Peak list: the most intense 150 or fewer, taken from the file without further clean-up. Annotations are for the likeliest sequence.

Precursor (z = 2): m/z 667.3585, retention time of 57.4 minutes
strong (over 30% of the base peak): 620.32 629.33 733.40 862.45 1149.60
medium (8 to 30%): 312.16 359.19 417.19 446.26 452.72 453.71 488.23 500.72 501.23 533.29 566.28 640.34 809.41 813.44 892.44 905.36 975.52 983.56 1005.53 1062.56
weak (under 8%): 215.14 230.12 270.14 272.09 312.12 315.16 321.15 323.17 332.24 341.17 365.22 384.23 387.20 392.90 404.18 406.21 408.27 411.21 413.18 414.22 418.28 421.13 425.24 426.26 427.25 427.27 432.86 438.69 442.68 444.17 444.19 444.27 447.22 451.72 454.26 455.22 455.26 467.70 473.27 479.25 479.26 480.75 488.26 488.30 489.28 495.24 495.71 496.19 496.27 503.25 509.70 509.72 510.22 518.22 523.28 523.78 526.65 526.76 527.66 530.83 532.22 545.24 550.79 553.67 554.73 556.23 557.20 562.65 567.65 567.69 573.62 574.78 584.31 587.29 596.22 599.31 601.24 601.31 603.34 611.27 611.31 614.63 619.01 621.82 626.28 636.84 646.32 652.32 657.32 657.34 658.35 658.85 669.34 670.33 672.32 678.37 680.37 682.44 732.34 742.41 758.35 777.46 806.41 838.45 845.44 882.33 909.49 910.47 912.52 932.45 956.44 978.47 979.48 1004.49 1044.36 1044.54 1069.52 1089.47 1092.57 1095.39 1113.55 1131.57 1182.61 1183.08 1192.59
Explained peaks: 341.17 b4-H2O | 359.19 b4 | 417.19 internal SSLE | 446.26 y4 | 454.26 b5-H2O | 479.26 y9-H2O^2 | 488.26 y9^2 | 523.28 y10-NH3^2 | 523.78 y10-NH3^2 M+1 | 533.29 y5 | 566.28 y11-H2O^2 | 601.31 b6 | 620.32 y6 | 658.35 precursor-H2O^2 | 658.85 precursor-H2O^2 M+1 | 733.40 y7 | 862.45 y8 | 975.52 y9 | 1044.54 y10-H2O | 1062.56 y10 | 1131.57 y11-H2O | 1149.60 y11
Putative peptide: ALSSLELSSDLAK
Confidence in the match: almost certain
Error: -8.4 ppm
Share of listed intensity explained: 41%
Bond coverage: 8 of 12
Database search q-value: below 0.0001
Order taken from the database: A1-L2, D10-K13

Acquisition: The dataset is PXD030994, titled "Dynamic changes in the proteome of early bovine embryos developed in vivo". organism=Bos taurus. The sample: strain: Holstein (donor dams); material: pooled embryos; setting: developed in vivo; time: blastocyst. Proteolytic enzyme: trypsin. Spectra were acquired on timsTOF Pro.